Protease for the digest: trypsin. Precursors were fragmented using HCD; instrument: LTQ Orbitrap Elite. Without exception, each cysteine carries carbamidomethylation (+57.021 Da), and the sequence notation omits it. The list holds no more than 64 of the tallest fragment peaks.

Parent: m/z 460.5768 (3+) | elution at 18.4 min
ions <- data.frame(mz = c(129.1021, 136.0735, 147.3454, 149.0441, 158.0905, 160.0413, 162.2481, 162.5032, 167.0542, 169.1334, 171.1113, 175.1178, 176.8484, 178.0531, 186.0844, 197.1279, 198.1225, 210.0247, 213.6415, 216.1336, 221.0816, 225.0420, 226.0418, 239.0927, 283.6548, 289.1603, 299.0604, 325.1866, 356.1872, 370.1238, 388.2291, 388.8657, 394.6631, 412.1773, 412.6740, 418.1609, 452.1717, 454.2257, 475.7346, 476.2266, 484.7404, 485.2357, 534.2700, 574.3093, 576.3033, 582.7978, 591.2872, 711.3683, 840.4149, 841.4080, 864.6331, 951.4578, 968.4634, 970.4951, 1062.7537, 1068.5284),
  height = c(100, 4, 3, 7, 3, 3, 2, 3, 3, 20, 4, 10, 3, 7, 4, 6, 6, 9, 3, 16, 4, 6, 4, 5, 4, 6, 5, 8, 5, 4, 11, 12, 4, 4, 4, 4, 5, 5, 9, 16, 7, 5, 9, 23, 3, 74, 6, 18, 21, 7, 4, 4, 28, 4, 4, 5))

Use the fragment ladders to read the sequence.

Neutral precursor mass: 1378.709 Da, from m/z 460.5768 at charge 3+.

y series read C-terminus first; origin at water plus a proton (19.018):
y1 175.1178: +156.1000 = R
y2 289.1603: +114.0425 = N
y3 388.2291: +99.0688 = V
y4 574.3093: +186.0802 = W
y5 711.3683: +137.0590 = H
y6 840.4149: +129.0466 = E
y7 968.4634: +128.0485 = Q
Subtracting the last y ion from MH+: 411.25 = a stretch of undetermined residues

So far the sequence reads <411.25>QEHWVNR, with masses in place of the unread parts.

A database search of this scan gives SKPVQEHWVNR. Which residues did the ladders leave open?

Gap 411.25 -> SKPV (411.248)
The whole peptide comes to 1378.711 Da, against 1378.709 measured.

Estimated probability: 99%
Labelled peaks: y9++ (582.7978), y7 (968.4634), y4 (574.3093), y6 (840.4149), internal PV-CO (169.1334), y5 (711.3683), b2 (216.1336), y7-NH3++ (476.2266), y9+++ (388.8657), y3 (388.2291), y1 (175.1178), y8++ (534.2700), y7-H2O++ (475.7346), internal PVQ (325.1866), y7++ (484.7404), y2 (289.1603), internal PVQEH (591.2872), b2-H2O (198.1225), internal PV (197.1279), y5++ (356.1872), internal PVQE (454.2257), y1-NH3 (158.0905)